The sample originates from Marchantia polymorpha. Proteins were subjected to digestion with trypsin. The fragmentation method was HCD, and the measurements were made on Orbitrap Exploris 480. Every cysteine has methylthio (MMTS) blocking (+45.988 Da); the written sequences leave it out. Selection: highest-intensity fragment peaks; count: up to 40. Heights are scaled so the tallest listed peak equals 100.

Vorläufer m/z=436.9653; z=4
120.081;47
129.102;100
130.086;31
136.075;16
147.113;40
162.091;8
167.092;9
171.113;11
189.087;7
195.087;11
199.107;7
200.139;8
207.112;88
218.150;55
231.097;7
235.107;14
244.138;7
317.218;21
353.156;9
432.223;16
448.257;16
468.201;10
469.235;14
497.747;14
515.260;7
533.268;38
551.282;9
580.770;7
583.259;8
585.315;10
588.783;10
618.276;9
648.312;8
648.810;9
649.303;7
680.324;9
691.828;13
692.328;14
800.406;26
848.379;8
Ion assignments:
129.102: y1-H2O
207.112: internal-SF-CO
218.150: y2
120.081: imm(F)
147.113: y1
533.268: y10 2+
130.086: y1-NH3
800.406: y7
317.218: y3
448.257: y4
432.223: b4-H2O
469.235: y8 2+
497.747: y9 2+
235.107: internal-SF
692.328: y13 2+ M+1
691.828: y13 2+
171.113: internal-VA
195.087: internal-GH
585.315: y5
588.783: y11-H2O 2+
551.282: b5
648.810: y12 2+ M+1
167.092: internal-GH-CO
680.324: b6
353.156: internal-HSQ
200.139: y2-H2O
648.312: y12 2+
231.097: internal-TE
189.087: internal-ST
199.107: b2-NH3
580.770: b11 2+
649.303: b12 2+
Sequences that fit:
1. KSFSTEAGHSQHMVAK (confidence 99%)
Molecular formula: C74H117N23O24S; Error: -2.4 ppm; Intensity explained: 90%; Backbone bonds with an ion: 12 of 15; Observed mass: 1743.832 Da; Order not shown by the fragments: K1-F3, S10-Q11